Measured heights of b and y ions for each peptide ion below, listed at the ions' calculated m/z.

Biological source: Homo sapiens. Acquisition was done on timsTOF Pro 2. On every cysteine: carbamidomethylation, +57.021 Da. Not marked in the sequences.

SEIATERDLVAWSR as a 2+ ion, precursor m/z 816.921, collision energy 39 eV
731.420 79 y6
846.447 26 y7
1015.505 100 b9
1114.574 26 b10
1185.611 86 b11

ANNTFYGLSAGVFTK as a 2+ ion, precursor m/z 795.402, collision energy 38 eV
248.160 7 y2
395.229 23 y3
401.178 34 b4
494.297 9 y4
548.246 49 b5
551.319 7 y5
622.356 31 y6
709.388 14 y7
822.472 32 y8
879.493 39 y9
881.415 51 b8
1042.557 100 y10
1189.625 26 y11
1290.673 7 y12

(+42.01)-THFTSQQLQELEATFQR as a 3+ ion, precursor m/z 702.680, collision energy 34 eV
376.190 58 y6++
436.698 14 b7++
450.246 73 y3
493.241 46 b8++
557.270 68 b9++
616.273 59 b5
621.791 80 b10++
622.331 68 y5
681.854 66 y11++
742.854 100 b12++
744.331 72 b6
751.373 14 y6
778.373 13 b13++
789.400 13 y13++
864.457 95 y7
872.390 47 b7
985.474 16 b8
1113.532 13 b9
1121.559 75 y9
1242.575 34 b10

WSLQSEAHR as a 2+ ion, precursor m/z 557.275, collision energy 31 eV
274.119 10 b2
383.215 77 y3
387.203 59 b3
512.258 39 y4
515.261 50 b4
599.290 100 y5
602.293 43 b5
727.348 82 y6
840.432 51 y7
927.464 83 y8

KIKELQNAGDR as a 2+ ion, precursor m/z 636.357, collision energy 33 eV
499.324 55 b4
532.247 63 y5
660.306 66 y6
773.390 29 y7
902.433 100 y8
1030.528 55 y9
1143.612 55 y10

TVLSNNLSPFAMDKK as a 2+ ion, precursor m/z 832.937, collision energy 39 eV
390.235 100 y3
521.275 69 y4
592.312 71 y5
629.325 23 b6
742.409 40 b7
836.433 21 y7
923.466 79 y8
1036.550 19 y9
1150.593 40 y10
1264.635 50 y11
1275.640 38 b12
1351.667 31 y12
1464.751 21 y13

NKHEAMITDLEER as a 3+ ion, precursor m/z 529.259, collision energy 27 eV
243.145 21 b2
290.646 9 b5++
304.162 60 y2
331.161 38 y5++
356.166 10 b6++
380.204 28 b3
381.685 25 y6++
412.708 42 b7++
433.204 11 y3
509.247 20 b4
546.288 100 y4
580.284 43 b5
661.315 78 y5
672.317 21 y11++
711.324 54 b6
762.363 54 y6
824.408 24 b7
875.447 24 y7

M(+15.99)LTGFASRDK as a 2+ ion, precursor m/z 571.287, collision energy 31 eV
262.140 100 y2
419.196 31 b4
505.273 55 y4
576.310 43 y5
637.301 66 b6
723.378 38 y6
724.333 69 b7
880.435 88 b8
881.448 32 y8
995.461 15 b9

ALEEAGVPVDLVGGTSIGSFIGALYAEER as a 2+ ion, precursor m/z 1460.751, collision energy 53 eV
304.162 17 y2
433.204 17 y3
514.251 100 b5
667.305 36 y5
670.341 74 b7
780.389 32 y6
866.462 31 b9
1021.531 14 y9
1094.573 14 b11
1193.641 33 b12
1255.632 75 y11
1312.653 17 y12
1408.732 81 b15
1512.769 39 y14
1608.848 14 b17
1670.838 39 y16

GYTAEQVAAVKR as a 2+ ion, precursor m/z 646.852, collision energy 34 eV
303.214 76 y2
393.177 65 b4
402.282 15 y3
522.219 28 b5
544.357 35 y5
643.425 51 y6
771.484 100 y7
900.526 52 y8
971.563 28 y9
1072.611 33 y10

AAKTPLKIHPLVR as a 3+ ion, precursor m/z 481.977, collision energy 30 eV
271.176 41 b3
311.195 19 y5++
367.737 11 y6++
372.224 8 b4
387.271 31 y3
431.785 9 y7++
484.324 100 y4
488.327 38 y8++
536.853 47 y9++
582.361 4 b6
587.377 15 y10++
621.383 41 y5
734.467 26 y6
862.562 41 y7
975.646 10 y8
1072.699 4 y9

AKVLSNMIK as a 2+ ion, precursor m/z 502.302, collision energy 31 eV
260.197 53 y2
299.208 37 b3
391.237 100 y3
412.292 29 b4
499.324 48 b5
505.280 67 y4
592.312 35 y5
613.367 14 b6
705.396 81 y6
804.465 55 y7

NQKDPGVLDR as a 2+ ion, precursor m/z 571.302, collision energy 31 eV
243.109 73 b2
486.231 65 b4
559.320 76 y5
656.373 100 y6
771.400 47 y7
899.495 65 y8
967.484 14 b9